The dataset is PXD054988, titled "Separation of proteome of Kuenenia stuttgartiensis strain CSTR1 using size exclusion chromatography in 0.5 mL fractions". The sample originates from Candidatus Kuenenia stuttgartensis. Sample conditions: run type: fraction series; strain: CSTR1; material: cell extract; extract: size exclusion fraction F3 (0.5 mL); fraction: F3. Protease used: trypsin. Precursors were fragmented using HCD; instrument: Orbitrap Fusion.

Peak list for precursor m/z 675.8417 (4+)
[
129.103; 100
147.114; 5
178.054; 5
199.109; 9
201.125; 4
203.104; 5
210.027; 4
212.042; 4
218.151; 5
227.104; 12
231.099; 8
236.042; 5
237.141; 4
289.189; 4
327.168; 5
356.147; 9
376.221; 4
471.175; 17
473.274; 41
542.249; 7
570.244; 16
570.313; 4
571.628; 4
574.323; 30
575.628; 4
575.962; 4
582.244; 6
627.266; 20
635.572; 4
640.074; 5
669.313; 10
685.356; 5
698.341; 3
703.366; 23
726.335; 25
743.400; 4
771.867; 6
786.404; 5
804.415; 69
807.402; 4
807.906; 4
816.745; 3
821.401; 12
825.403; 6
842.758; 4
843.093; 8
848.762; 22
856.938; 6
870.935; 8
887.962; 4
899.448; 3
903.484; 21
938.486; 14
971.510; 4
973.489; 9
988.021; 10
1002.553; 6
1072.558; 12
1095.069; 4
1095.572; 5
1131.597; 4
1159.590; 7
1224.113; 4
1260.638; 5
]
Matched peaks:
y1 147.114
y2 218.151
y3 289.189
y4 376.221
y5 473.274
y5^2 237.141
y6 574.323
y7 703.366
y8 804.415
y9 903.484
y10 1002.553
y11 1131.597
y12 1260.638
y16^2 887.962
y17^2 938.486
y18^2 988.021
y20^2 1095.069
y21^2 1159.590
y22^2 1224.113
y23^3 848.762
b5 627.266
b6 726.335
b7 825.403
b15^2 899.448
y2-NH3 201.125
y7-H2O 685.356
y8-H2O 786.404
a1 129.103
a6 698.341
internal TP 199.109
internal TE-CO 203.104
internal PE 227.104
internal TE 231.099
internal PSAA 327.168
internal PEE 356.147
internal PEED 471.175
internal PEEDV 570.244
internal PEEDVV 669.313
y20^2 13C 1095.572
Possible identities: {"[Carbamidomethyl]-VPEEDVVTEEKKEEVVTETPSAAK": "85%"}
PTMs: carbamidomethylation on the N-terminus; Monoisotopic mass: 2699.3389 Da; Intensity explained: 80%; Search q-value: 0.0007